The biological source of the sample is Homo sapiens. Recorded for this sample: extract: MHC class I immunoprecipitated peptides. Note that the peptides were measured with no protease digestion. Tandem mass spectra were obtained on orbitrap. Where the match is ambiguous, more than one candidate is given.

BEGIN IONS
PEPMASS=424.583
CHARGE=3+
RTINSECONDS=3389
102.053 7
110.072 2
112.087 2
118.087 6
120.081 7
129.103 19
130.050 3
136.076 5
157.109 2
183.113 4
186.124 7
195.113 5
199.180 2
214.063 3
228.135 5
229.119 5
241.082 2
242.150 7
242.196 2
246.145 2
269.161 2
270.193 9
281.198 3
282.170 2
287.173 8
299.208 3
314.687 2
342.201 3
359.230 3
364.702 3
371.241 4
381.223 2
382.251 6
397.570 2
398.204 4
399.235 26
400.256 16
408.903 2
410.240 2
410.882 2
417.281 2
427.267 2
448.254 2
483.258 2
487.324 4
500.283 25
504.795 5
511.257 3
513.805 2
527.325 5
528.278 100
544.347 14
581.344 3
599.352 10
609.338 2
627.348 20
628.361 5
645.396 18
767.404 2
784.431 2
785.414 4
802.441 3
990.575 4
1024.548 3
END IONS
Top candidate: RLEEVTGKLQV
Assignment confidence: near certain
PTMs: none | Formula: C55H98N16O18 | Calculated monoisotopic mass: 1270.7245 Da | Cleavages seen: 9 of 10 | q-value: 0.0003 | From protein: Pre-mRNA-processing factor 6 (PRPF6, O94906) | Residues whose order the peaks leave open: R1-L2
Peak labels: 118.087 -> y1, 246.145 -> y2, 359.230 -> y3, 487.324 -> y4, 544.347 -> y5, 645.396 -> y6, 270.193 -> b2, 399.235 -> b3, 528.278 -> b4, 627.348 -> b5, 364.702 -> b6++, 785.414 -> b7, 513.805 -> b9++, 228.135 -> y2-H2O, 229.119 -> y2-NH3, 342.201 -> y3-NH3, 527.325 -> y5-NH3, 314.687 -> y6-NH3++, 381.223 -> b3-H2O, 511.257 -> b4-NH3, 609.338 -> b5-H2O, 767.404 -> b7-H2O, 448.254 -> b8-H2O++, 504.795 -> b9-H2O++, 242.196 -> a2, 371.241 -> a3, 500.283 -> a4, 599.352 -> a5, 186.124 -> int. GK, 242.150 -> int. LQ, 269.161 -> int. TGK-H2O, 287.173 -> int. TGK, 299.208 -> int. GKL, 400.256 -> int. TGKL, 427.267 -> int. GKLQ, 112.087 -> immonium R-NH3